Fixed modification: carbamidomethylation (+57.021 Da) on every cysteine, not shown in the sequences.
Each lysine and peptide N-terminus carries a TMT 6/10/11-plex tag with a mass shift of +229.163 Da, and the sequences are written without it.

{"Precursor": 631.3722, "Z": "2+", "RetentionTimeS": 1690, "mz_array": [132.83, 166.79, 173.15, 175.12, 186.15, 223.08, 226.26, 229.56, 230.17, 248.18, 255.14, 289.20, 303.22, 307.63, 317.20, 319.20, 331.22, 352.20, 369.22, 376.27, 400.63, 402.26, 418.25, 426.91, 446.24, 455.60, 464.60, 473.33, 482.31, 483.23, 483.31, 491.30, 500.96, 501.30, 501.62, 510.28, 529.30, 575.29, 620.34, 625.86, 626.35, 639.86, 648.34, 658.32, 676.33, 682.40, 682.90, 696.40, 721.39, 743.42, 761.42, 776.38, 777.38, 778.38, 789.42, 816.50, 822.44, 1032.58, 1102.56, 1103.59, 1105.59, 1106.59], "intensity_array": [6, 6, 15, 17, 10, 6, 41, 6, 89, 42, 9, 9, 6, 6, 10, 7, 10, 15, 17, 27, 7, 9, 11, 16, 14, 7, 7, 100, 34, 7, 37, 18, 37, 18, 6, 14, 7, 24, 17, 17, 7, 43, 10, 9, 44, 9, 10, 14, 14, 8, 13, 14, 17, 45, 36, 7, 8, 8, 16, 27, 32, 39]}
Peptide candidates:
1. SEETLPK (very strong, 98%)
Chemical formula: C50[13C]8H98N10[15N]2O18 | Cleavages seen: 6 of 6 | Protein match: Histone-lysine N-methyltransferase EHMT2 (EHMT2, Q96KQ7) | Taxon: Homo sapiens
Fragment assignments: 230.17 -> whole tag; 289.20 -> a1; 317.20 -> b1; 376.27 -> y1; 418.25 -> a2; 446.24 -> b2; 473.33 -> y2; 575.29 -> b3; 648.34 -> a4; 658.32 -> b4-H2O; 676.33 -> b4; 761.42 -> a5; 789.42 -> b5; 816.50 -> y5

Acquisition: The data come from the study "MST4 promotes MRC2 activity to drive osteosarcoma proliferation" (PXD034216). Source organism: Homo sapiens. Sample details: strain: SaOS-2; material: osteosarcoma cells; tmt mix: MST4 overexpression and empty vector control, three replicates each. Proteins were proteolysed with trypsin. Instrument: Orbitrap Fusion (fragmentation by HCD).